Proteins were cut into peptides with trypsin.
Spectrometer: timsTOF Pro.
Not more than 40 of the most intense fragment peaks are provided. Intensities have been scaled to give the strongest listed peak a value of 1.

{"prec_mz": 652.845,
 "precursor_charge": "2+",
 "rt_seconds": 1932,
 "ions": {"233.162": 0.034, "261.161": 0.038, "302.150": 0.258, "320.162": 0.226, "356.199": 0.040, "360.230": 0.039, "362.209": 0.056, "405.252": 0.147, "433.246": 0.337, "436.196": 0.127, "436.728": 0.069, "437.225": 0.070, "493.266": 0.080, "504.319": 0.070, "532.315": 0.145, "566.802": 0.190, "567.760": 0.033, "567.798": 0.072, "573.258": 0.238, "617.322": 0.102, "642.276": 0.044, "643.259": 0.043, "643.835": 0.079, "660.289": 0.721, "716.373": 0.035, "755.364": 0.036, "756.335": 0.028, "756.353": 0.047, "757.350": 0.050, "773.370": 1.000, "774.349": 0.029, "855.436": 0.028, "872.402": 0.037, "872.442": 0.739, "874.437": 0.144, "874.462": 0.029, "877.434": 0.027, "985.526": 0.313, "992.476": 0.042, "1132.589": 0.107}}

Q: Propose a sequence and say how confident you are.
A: ATFLVISHC[+57.0215]TR, 99%

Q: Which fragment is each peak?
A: 261.161 [internal FL], 302.150 [b3-H2O], 320.162 [b3], 360.230 [internal FLV], 362.209 [internal TFL], 405.252 [a4], 433.246 [b4], 436.196 [y3], 436.728 [y7 2+], 493.266 [y8 2+], 504.319 [a5], 532.315 [b5], 566.802 [y9 2+], 573.258 [y4], 617.322 [y10 2+], 642.276 [y5-H2O], 643.259 [y5-NH3], 643.835 [precursor-H2O 2+], 660.289 [y5], 755.364 [y6-H2O], 756.353 [y6-NH3], 773.370 [y6], 872.442 [y7], 985.526 [y8], 1132.589 [y9]

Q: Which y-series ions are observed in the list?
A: y3, y4, y5, y6, y7, y8, y9 and y10.